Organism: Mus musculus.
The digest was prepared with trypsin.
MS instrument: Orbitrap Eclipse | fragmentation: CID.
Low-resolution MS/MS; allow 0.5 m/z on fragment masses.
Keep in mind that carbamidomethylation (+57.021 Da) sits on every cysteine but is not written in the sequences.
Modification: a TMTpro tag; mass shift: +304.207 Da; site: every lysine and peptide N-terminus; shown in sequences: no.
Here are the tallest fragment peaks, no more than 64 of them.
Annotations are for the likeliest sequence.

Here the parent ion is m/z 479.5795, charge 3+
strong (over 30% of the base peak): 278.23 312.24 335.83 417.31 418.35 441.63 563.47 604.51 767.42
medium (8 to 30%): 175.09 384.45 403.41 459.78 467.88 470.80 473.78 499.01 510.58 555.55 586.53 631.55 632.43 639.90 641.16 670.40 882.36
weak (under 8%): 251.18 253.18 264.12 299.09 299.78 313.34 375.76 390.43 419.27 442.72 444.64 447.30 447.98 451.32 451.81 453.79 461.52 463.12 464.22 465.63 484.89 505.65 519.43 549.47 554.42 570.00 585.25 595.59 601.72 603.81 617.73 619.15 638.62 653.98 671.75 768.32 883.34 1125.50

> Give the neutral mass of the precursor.
Neutral mass = 3 × (m/z − 1.00728) = 1435.717 Da.

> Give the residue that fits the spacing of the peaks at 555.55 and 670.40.
The interval measures 114.85 and matches aspartate (D), residue mass 115.03.

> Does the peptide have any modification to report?
Nope.

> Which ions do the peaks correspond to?
175.09 y1 | 278.23 b2++ | 312.24 y2 | 335.83 b3++ | 384.45 y5++ | 390.43 a1 | 417.31 b4++ | 418.35 b1 | 419.27 b1 iso1 | 441.63 y6++ | 473.78 precursor-H2O+++ | 499.01 b5++ | 510.58 y7++ | 555.55 b2 | 563.47 b6++ | 604.51 y4 | 670.40 b3 | 767.42 y5 | 768.32 y5 iso1 | 882.36 y6 | 883.34 y6 iso1 | 1125.50 b6

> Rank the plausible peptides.
IHDYYEHR (99%)

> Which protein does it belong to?
Potassium/sodium hyperpolarization-activated cyclic nucleotide-gated channel 1 (Hcn1, O88704), residues 420 to 427 (other genes whose proteins hold it: 2).